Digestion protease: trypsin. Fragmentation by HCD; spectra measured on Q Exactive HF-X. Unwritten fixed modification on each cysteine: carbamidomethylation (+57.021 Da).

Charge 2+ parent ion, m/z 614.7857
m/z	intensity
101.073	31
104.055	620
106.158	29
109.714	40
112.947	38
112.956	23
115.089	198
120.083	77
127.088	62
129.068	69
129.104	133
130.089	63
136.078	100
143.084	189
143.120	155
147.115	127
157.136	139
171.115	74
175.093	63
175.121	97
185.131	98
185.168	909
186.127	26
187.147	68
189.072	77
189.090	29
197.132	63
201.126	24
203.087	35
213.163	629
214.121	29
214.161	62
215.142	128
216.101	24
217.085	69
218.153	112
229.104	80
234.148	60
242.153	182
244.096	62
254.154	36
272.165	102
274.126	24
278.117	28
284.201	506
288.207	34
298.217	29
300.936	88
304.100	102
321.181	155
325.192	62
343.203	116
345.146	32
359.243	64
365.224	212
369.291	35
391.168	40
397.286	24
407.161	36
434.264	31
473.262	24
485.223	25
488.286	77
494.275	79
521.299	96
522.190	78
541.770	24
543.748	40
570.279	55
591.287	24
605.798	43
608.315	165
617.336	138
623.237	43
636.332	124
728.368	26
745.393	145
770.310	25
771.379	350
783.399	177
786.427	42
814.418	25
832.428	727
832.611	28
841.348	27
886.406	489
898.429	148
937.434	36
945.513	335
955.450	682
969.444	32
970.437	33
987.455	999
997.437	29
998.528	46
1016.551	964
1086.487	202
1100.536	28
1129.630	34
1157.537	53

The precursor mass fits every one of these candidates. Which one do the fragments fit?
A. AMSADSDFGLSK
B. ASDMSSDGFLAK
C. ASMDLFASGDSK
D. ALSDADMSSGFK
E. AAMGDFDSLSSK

Answer: E (AAMGDFDSLSSK).

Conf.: 0.99
Peak annotations:
m/z 104.055: Imm-M
m/z 115.089: a2
m/z 120.083: Imm-F
m/z 129.104: y1-H2O
m/z 130.089: y1-NH3
m/z 143.084: b2
m/z 147.115: y1
m/z 234.148: y2
m/z 274.126: b3
m/z 304.100: internal-MGD
m/z 321.181: y3
m/z 434.264: y4
m/z 521.299: y5
m/z 543.748: y10 2+
m/z 636.332: y6
m/z 783.399: y7
m/z 898.429: y8
m/z 937.434: y9-H2O
m/z 955.450: y9
m/z 1086.487: y10
m/z 1157.537: y11
Likely also present: VIALSQEEAIR (2+), giving y1 175.121, b2 213.163, b3 284.201, y2 288.207, y3 359.243, b4 397.286, y4 488.286, y5 617.336, y6 745.393, y7 832.428, y8 945.513, y9 1016.551, y10 1129.630